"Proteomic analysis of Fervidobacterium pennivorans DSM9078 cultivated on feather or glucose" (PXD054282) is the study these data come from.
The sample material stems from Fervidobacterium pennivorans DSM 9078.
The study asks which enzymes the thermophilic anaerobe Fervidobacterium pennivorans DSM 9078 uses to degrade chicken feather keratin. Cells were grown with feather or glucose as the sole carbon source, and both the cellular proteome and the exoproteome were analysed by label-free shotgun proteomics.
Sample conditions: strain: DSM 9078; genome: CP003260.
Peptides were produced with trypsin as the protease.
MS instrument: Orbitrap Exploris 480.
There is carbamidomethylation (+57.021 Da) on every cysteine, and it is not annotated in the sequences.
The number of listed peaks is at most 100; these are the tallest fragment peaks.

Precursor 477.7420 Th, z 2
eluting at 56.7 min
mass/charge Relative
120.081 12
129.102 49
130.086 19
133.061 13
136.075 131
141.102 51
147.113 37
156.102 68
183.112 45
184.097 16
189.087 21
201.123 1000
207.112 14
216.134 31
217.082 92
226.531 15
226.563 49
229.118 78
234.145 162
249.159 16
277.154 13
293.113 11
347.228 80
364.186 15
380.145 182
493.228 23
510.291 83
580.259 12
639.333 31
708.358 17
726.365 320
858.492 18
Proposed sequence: DISEYLSK
Est. probability: 0.99
Modifications: none; Calculated mass: 953.4706 Da; Mass error: -1.2 ppm; Intensity explained: 89%; Bonds covered: 6 of 7; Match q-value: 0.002; Source protein: Alcohol dehydrogenase, class IV (Ferpe_1767, H9UE77); Taxon: Fervidobacterium pennivorans; Order not shown by the fragments: D1-I2
Annotated peaks:
- 147.11: y1
- 234.15: y2
- 347.23: y3
- 510.29: y4
- 639.33: y5
- 726.37: y6
- 229.12: b2
- 129.10: y1-H2O
- 130.09: y1-NH3
- 216.13: y2-H2O
- 708.36: y6-H2O
- 201.12: a2
- 189.09: int SE-CO
- 217.08: int SE
- 249.16: int YL-CO
- 277.15: int YL
- 293.11: int EY
- 364.19: int YLS
- 380.15: int SEY
- 493.23: int ISEY
- 136.08: immonium Y